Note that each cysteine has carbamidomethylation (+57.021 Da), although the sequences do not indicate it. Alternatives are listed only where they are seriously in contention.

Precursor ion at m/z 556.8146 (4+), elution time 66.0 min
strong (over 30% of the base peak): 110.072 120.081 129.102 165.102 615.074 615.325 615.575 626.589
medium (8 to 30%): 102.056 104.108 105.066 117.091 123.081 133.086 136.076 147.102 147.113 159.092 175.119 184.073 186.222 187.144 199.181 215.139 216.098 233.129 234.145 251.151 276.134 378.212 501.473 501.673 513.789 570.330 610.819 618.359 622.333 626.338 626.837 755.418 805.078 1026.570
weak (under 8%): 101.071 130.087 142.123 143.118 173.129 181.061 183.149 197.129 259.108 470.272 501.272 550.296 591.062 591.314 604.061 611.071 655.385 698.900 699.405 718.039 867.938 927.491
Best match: LTLKNEESGLISALHEVSKR
Estimated confidence: 0.99
Other possibilities: n/a
Molecular formula: C96H166N28O32 | Cleavages seen: 10 of 19 | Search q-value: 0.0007 | Measured neutral mass: 2223.229 Da | Residues the ladder does not order: L1-T2, L3-E6, G9-L10, A13-L14, E16-K19
Labelled peaks: 102.06 (Imm-E), 110.07 (Imm-H), 175.12 (y1), 187.14 (a2), 197.13 (b2-18), 215.14 (b2), 378.21 (y6^2), 470.27 (y8^2), 513.79 (y9^2), 570.33 (y10^2), 618.36 (y5), 655.39 (y12^2), 698.90 (y13^2), 699.41 (b6), 755.42 (y6), 1026.57 (y9)

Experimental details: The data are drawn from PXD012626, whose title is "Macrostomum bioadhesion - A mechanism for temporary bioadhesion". The sample analysed here came from Macrostomum lignano. Recorded for this sample: strain: DV1. Enzyme used for proteolysis: trypsin. Instrument used: Q Exactive. Fragmentation used: HCD.